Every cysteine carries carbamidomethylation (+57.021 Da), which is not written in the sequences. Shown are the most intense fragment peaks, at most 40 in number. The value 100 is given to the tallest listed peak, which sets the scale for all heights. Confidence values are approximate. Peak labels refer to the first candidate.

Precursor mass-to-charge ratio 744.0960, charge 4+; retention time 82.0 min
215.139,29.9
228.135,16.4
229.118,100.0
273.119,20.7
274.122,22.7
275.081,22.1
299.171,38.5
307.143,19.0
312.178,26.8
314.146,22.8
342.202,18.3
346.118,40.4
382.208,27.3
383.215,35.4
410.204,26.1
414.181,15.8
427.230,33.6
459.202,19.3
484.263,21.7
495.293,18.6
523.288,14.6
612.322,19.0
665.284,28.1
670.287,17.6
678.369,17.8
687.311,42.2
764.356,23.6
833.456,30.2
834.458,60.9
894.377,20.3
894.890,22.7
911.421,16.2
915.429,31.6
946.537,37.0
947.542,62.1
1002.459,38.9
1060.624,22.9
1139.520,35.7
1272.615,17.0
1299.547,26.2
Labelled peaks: y2 at 312.178; y3 at 383.215; y4 at 484.263; y5 at 612.322; y8 at 915.429; y9 at 1002.459; y10 at 1139.520; y11 at 1299.547; y15^2 at 894.890; b2 at 229.118; b3 at 342.202; b6 at 687.311; b6-NH3 at 670.287; int NSA at 273.119; int NAI at 299.171; int CNA at 346.118; int LCNA at 459.202
Putative IDs:
  VELCNAINSALFNDLCHSSSEQTAHR	90%
Calculated mass: 2972.3505 Da; Explained intensity: 48%; Cleavages seen: 12 of 25; Precursor neutral mass: 2972.355 Da; Order not shown by the fragments: V1-E2, C4-A6, I7-L11, F12-L15, S19-E21, H25-R26

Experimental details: The proteins underwent trypsin digestion. The peptides were measured on Q Exactive.